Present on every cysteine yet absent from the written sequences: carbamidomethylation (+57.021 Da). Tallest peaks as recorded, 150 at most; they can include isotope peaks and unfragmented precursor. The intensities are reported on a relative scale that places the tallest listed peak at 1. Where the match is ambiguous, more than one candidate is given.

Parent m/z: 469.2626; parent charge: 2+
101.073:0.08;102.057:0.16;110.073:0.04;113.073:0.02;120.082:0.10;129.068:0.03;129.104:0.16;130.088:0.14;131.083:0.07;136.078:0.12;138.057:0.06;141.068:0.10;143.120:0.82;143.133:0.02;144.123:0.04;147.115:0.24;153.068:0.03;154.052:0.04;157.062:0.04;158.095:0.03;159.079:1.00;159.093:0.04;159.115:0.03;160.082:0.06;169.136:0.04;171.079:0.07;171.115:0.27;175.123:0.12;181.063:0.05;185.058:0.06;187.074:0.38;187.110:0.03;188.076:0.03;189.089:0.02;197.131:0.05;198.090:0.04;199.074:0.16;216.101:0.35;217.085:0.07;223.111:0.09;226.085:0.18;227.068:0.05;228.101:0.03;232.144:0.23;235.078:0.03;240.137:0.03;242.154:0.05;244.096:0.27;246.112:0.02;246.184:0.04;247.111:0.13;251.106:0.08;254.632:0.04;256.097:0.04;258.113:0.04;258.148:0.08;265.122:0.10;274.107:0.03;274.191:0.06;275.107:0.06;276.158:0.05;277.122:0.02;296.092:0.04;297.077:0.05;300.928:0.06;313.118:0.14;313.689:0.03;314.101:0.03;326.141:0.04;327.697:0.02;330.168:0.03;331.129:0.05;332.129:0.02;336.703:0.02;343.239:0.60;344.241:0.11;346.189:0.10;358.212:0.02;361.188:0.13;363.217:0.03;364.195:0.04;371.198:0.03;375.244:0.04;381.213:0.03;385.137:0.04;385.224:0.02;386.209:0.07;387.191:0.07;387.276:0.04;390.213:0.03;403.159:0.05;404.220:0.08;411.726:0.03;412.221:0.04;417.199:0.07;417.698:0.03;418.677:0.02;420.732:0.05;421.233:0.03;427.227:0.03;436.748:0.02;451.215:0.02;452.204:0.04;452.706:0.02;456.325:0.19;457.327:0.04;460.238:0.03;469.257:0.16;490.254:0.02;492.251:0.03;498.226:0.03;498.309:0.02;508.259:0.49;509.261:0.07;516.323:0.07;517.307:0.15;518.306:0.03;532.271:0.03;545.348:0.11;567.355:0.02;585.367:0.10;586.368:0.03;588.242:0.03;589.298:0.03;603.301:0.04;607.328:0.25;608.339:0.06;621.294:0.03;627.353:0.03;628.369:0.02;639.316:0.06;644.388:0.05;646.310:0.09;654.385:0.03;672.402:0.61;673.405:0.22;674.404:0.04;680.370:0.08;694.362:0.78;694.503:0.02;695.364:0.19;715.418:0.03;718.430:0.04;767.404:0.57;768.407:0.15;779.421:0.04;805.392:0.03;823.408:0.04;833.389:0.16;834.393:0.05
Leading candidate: AVSYLQEK
Posterior probability: 0.90
Mods: none
Chemical formula: C42H68N10O14
Calculated monoisotopic mass: 936.4916 Da
Precursor error: +20.2 ppm
Matched intensity: 24%
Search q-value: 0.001
Species: Carnobacterium maltaromaticum
Order not fixed by the main ion series: A1-V2
Fragment annotation: Q immonium 101.073; E immonium 102.057; y1-H2O 129.104; y1-NH3 130.088; Y immonium 136.078; a2 143.120; a2 M+1 144.123; y1 147.115; b2 171.115; b3-H2O 240.137; b3 258.148; y2 276.158; int LQE 371.198; y3-H2O 386.209; y3-NH3 387.191; y3 404.220; parent²⁺ 469.257; int SYLQ 492.251; y4 517.307; y4 M+1 518.306; y5 680.370; y6 767.404; y6 M+1 768.407
Likely interfering peptide: NESVFEGR [z=2] - y1 175.123; y2 232.144; b2 244.096; b3 331.129; y3 361.188; y4 508.259; y5 607.328; y6 694.362; y7 823.408

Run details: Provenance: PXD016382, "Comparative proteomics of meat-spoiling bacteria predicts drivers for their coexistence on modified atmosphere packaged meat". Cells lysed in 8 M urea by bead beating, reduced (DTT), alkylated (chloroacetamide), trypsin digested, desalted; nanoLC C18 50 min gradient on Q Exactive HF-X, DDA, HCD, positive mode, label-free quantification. Proteolysis: trypsin. Instrument: Q Exactive HF-X, HCD.